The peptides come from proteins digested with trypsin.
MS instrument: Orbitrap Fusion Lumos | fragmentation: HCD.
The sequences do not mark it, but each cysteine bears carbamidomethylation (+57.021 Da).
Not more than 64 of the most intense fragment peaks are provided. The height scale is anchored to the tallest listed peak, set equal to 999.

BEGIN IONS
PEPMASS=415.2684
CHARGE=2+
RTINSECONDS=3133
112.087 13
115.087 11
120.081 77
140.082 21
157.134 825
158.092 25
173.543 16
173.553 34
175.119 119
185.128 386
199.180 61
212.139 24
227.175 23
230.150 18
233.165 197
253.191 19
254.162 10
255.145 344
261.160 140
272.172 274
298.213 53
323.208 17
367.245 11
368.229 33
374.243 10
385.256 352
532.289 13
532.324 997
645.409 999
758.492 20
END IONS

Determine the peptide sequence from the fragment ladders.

At charge 2+, a precursor m/z of 415.2684 gives a neutral mass of 828.522 Da.

y series, C-terminal end first, starting from the mass of water plus a proton (19.018):
y1 175.119: +156.101 = R
y2 272.172: +97.053 = P
y3 385.256: +113.084 = L/I
y4 532.324: +147.068 = F
y5 645.409: +113.085 = L/I
y6 758.492: +113.083 = L/I
How far from the last y ion to MH+? 71.04 = A

In the b series, reading runs from the N-terminus and begins at a proton (1.007):
b2 185.128: +184.121 = a gap that fits A + L/I (order open)
b3 298.213: +113.085 = L/I

Match: ALLFIPR, calculated mass 828.522 Da. The masses do not tell L from I, so that choice is not read from the ladders.

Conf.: near certain, 99%
Annotation:
112.087,immonium R-17
120.081,immonium F
157.134,a2
158.092,y1-17
175.119,y1
185.128,b2
199.180,internal LL-28
227.175,internal LL
233.165,internal LF-28
254.162,y2-18
255.145,y2-17
261.160,internal LF
272.172,y2
298.213,b3
323.208,y5^2+
367.245,y3-18
368.229,y3-17
374.243,internal LLF
385.256,y3
532.324,y4
645.409,y5
758.492,y6